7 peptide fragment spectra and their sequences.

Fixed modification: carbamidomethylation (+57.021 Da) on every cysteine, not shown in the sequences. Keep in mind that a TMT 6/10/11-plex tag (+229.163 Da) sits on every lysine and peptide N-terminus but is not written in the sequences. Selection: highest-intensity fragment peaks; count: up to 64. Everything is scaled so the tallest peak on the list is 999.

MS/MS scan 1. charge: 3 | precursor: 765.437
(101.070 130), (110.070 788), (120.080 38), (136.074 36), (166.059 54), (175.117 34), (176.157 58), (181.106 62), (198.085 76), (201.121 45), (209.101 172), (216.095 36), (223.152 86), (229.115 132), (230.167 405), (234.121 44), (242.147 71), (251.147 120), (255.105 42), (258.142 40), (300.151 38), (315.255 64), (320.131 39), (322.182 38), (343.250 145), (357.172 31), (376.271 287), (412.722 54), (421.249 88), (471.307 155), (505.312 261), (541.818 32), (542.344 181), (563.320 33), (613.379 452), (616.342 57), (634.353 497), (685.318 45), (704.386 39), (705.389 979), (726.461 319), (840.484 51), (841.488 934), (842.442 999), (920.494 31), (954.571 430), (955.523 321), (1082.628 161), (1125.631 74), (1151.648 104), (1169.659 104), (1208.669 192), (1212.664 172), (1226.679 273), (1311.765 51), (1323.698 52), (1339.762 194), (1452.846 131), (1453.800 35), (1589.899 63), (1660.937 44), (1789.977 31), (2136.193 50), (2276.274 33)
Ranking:
* LQAALDLQSGILHAEEK	0.99
PTMs: only the fixed ones | Intensity explained: 94% | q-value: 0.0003 | Neutral mass: 2293.289 Da
Fragment annotation:
- y1, 376.27
- y2, 505.31
- y3, 634.35
- y4, 705.39
- y5, 842.44
- y6, 955.52
- y8, 1125.63
- y8^2, 563.32
- y9, 1212.66
- y11, 1453.80
- b1, 343.25
- b2, 471.31
- b3, 542.34
- b4, 613.38
- b5, 726.46
- b6, 841.49
- b7, 954.57
- b8, 1082.63
- b9, 1169.66
- b10, 1226.68
- b11, 1339.76
- b12, 1452.85
- b13, 1589.90
- b14, 1660.94
- b15, 1789.98
- y3-H2O, 616.34
- y5-H2O^2, 412.72
- y10-NH3, 1323.70
- b9-H2O, 1151.65
- b10-H2O, 1208.67
- a1, 315.26
- a11, 1311.77
- internal-HA-CO, 181.11
- internal-QS-H2O, 198.09
- internal-LD-CO, 201.12
- internal-HA, 209.10
- internal-QS, 216.10
- internal-LH-CO, 223.15
- internal-LD, 229.12
- internal-LQ, 242.15
- internal-LH, 251.15
- internal-SGI, 258.14
- internal-ALD, 300.15
- internal-LHA, 322.18
- internal-DLQ, 357.17
- internal-GILH, 421.25
- immonium Q, 101.07
- immonium H, 110.07
- cleaved tag, 230.17

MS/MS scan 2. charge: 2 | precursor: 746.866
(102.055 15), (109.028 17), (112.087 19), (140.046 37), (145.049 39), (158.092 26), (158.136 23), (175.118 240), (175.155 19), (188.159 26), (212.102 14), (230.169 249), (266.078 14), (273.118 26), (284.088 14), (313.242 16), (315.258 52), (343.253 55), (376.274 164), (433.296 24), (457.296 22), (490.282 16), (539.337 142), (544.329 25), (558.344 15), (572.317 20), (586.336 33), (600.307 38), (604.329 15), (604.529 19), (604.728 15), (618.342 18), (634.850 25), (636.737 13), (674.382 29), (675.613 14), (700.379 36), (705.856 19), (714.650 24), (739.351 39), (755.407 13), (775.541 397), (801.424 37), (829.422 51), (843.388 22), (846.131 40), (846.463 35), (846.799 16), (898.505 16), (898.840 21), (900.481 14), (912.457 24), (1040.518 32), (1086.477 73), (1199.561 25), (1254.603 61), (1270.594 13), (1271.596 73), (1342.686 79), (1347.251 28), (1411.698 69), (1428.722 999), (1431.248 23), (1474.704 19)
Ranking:
* INENEM[Oxidation]QVDR	0.90
PTMs: oxidation on M6 | Intensity explained: 29% | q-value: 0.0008 | Neutral mass: 1491.717 Da
Fragment annotation:
- y1, 175.12
- b1, 343.25
- b2, 457.30
- b3, 586.34
- b4, 700.38
- b5, 829.42
- y1-NH3, 158.09
- y2-NH3, 273.12
- y5-CH4SO, 600.31
- y7-CH4SO, 843.39
- y9-CH4SO, 1086.48
- b6-CH4SO, 912.46
- b7-CH4SO, 1040.52
- b9-CH4SO, 1254.60
- a1, 315.26
- a3, 558.34
- a5, 801.42
- immonium E, 102.06
- immonium R-NH3, 112.09
- cleaved tag, 230.17

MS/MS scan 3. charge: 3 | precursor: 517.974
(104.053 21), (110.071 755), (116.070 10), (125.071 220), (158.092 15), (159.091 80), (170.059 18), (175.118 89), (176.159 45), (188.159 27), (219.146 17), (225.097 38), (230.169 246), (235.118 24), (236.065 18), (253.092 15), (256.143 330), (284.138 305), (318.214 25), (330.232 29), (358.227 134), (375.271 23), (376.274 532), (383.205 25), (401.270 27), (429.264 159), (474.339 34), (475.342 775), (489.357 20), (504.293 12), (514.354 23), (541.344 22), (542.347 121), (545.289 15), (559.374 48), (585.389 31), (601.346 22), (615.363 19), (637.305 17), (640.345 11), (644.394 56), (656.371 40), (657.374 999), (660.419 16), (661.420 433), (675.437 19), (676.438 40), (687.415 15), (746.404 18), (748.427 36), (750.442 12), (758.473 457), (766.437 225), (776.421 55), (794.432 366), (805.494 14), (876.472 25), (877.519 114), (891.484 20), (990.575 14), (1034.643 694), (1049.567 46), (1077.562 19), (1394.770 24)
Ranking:
* QALDHPWVK	0.99
PTMs: only the fixed ones | Intensity explained: 77% | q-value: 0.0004 | Neutral mass: 1550.900 Da
Fragment annotation:
- y1, 376.27
- y2, 475.34
- y3, 661.42
- y4, 758.47
- b1, 358.23
- b2, 429.26
- b3, 542.35
- b4, 657.37
- b5, 794.43
- b6, 891.48
- b7, 1077.56
- y3-NH3, 644.39
- b4-NH3, 640.35
- b5-H2O, 776.42
- a1, 330.23
- a2, 401.27
- a3, 514.35
- a5, 766.44
- a7, 1049.57
- internal-DH-CO, 225.10
- internal-HP, 235.12
- internal-DH, 253.09
- internal-PW-CO, 256.14
- internal-PW, 284.14
- internal-PWV, 383.21
- immonium H, 110.07
- immonium W, 159.09
- cleaved tag, 230.17

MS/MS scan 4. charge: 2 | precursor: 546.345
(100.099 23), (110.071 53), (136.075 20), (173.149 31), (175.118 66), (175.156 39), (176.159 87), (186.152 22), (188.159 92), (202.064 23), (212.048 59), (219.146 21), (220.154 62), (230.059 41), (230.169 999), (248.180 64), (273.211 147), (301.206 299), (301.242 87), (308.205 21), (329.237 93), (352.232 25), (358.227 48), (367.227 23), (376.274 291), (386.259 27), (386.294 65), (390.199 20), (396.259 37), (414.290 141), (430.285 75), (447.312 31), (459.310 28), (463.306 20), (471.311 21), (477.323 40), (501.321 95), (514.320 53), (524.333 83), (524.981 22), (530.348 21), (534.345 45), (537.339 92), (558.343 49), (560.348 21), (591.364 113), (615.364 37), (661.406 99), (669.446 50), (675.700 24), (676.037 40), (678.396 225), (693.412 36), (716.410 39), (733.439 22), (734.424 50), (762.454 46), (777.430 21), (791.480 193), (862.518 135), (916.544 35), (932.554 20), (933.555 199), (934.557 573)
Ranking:
* ALSGGTK	0.99
PTMs: only the fixed ones | Intensity explained: 51% | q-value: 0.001 | Neutral mass: 1090.675 Da
Fragment annotation:
- y1, 376.27
- y2, 477.32
- y3, 534.35
- y4, 591.36
- y5, 678.40
- y6, 791.48
- b1, 301.21
- b2, 414.29
- b3, 501.32
- b4, 558.34
- b5, 615.36
- b6, 716.41
- y2-H2O, 459.31
- a1, 273.21
- a2, 386.29
- a4, 530.35
- precursor-H2O^2, 537.34
- cleaved tag, 230.17

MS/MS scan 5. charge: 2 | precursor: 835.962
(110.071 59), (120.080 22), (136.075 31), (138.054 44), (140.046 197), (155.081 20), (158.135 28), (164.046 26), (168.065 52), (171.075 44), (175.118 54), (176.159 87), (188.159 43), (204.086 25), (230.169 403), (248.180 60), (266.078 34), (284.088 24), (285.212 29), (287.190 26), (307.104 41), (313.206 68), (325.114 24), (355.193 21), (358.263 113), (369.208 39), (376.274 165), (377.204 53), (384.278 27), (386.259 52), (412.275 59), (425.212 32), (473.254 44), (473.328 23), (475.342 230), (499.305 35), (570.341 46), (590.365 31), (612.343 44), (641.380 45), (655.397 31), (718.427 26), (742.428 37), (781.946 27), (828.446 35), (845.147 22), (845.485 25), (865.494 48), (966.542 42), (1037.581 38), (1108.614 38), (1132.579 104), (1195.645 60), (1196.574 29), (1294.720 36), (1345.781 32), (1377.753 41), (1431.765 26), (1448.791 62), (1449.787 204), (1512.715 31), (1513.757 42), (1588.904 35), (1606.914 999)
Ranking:
* M[Oxidation]VSAATFQDVK	0.99
PTMs: oxidation on M1 | Intensity explained: 36% | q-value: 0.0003 | Neutral mass: 1669.909 Da
Fragment annotation:
- y1, 376.27
- y2, 475.34
- y3, 590.37
- y4, 718.43
- y5, 865.49
- y6, 966.54
- y7, 1037.58
- y8, 1108.61
- y9, 1195.65
- y10, 1294.72
- b1, 377.20
- b9, 1196.57
- y1-H2O, 358.26
- b2-CH4SO, 412.28
- b3-CH4SO, 499.31
- b4-CH4SO, 570.34
- b5-CH4SO, 641.38
- b6-CH4SO, 742.43
- b9-CH4SO, 1132.58
- immonium F, 120.08
- cleaved tag, 230.17

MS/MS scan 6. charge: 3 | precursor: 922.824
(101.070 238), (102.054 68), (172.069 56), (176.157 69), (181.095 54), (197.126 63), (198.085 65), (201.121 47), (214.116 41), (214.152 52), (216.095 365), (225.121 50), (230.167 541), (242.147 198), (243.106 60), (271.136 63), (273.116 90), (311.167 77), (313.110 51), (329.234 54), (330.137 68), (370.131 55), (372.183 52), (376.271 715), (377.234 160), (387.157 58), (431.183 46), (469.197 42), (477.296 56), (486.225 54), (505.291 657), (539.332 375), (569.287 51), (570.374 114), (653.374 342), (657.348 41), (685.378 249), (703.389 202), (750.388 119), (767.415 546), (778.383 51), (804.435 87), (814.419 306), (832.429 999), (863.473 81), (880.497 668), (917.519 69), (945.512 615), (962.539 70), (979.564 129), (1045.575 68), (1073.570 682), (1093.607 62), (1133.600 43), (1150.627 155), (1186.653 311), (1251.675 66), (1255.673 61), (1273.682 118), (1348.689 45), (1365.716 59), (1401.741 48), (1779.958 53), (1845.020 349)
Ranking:
* FQPTEIQISQNTGNVLNNYK	0.99
PTMs: only the fixed ones | Intensity explained: 90% | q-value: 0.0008 | Neutral mass: 2765.450 Da
Fragment annotation:
- y1, 376.27
- y2, 539.33
- y3, 653.37
- y4, 767.42
- y5, 880.50
- y6, 979.56
- y7, 1093.61
- y8, 1150.63
- y9, 1251.68
- y10, 1365.72
- b1, 377.23
- b2, 505.29
- b4, 703.39
- b5, 832.43
- b6, 945.51
- b7, 1073.57
- b8, 1186.65
- b9, 1273.68
- b10, 1401.74
- y4-NH3, 750.39
- y5-NH3, 863.47
- y6-NH3, 962.54
- y8-NH3, 1133.60
- y10-NH3, 1348.69
- b4-H2O, 685.38
- b5-H2O, 814.42
- b9-H2O, 1255.67
- a2, 477.30
- a5, 804.44
- a6, 917.52
- a7, 1045.58
- internal-GN, 172.07
- internal-SQ-H2O, 198.09
- internal-IS, 201.12
- internal-NV, 214.12
- internal-IQ-CO, 214.15
- internal-SQ, 216.10
- internal-IQ, 242.15
- internal-QN, 243.11
- internal-GNV, 271.14
- internal-NTG, 273.12
- internal-SQN, 330.14
- internal-TGNV, 372.18
- internal-NTGN, 387.16
- internal-SQNT, 431.18
- internal-PTEIQ, 569.29
- immonium Q, 101.07
- immonium E, 102.05
- cleaved tag, 230.17

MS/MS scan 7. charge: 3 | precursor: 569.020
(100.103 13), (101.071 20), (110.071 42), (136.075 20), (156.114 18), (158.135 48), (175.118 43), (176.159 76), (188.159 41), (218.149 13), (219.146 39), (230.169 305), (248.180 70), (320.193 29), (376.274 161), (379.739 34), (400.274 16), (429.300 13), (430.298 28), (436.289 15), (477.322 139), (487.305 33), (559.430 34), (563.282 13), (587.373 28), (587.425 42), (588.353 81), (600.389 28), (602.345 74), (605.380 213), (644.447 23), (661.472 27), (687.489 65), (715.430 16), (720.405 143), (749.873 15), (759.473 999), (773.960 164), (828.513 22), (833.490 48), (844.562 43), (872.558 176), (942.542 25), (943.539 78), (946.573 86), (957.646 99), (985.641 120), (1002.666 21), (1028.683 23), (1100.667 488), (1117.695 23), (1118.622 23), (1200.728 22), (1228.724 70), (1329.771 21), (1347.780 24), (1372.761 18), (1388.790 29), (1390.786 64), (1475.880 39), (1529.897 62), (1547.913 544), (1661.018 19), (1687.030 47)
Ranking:
* KGDLLDQTK	0.99
PTMs: only the fixed ones | Intensity explained: 63% | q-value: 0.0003 | Neutral mass: 1704.038 Da
Fragment annotation:
- y1, 376.27
- y2, 477.32
- y3, 605.38
- y4, 720.41
- y5, 833.49
- y6, 946.57
- y8, 1118.62
- b1, 587.43
- b2, 644.45
- b3, 759.47
- b4, 872.56
- b5, 985.64
- b6, 1100.67
- b7, 1228.72
- b8, 1329.77
- y3-H2O, 587.37
- y3-NH3, 588.35
- a1, 559.43
- a4, 844.56
- a5, 957.65
- a7, 1200.73
- immonium Q, 101.07
- cleaved tag, 230.17

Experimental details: The sample material stems from Nematostella vectensis. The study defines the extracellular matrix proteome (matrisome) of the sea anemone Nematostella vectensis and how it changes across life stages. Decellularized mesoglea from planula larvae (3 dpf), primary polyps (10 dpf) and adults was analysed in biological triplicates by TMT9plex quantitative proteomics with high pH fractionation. For digestion, trypsin was used. What were the spectra measured on? Q Exactive.